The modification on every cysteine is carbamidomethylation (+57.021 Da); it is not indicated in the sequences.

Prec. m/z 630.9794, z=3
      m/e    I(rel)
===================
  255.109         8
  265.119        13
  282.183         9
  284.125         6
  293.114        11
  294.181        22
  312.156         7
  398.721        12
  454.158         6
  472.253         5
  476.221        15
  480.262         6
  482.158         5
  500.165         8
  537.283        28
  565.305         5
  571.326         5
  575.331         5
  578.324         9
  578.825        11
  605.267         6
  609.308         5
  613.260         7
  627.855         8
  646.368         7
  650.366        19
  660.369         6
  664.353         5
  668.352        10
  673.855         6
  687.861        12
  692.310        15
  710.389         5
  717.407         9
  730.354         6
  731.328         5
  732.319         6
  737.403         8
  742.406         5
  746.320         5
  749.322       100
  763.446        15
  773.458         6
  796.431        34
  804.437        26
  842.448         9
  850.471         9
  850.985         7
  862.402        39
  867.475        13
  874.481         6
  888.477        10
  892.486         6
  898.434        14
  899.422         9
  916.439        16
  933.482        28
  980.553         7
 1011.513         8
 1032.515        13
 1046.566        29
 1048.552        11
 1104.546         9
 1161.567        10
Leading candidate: SANTDLSGLGLIGSEWDR, fairly high
Mods: none | Calculated mass: 1889.9119 Da | Intensity explained: 32% | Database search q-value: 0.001 | Taxon: Myxococcus xanthus | Termini: one end was not made by the enzyme
Identified fragments: 255.109 = b3-H2O, 476.221 = y3, 605.267 = y4, 692.310 = y5, 746.320 = b8, 749.322 = y6, 862.402 = y7, 898.434 = b10-H2O, 899.422 = b10-NH3, 916.439 = b10, 1011.513 = b11-H2O, 1032.515 = y9

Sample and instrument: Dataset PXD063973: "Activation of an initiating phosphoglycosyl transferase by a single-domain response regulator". The sample is from Myxococcus xanthus DK 1622. Conditions of this sample: strain: DK1622 background; material: cells. Protease: trypsin. Instrument: Orbitrap Exploris 480 (fragmentation by HCD).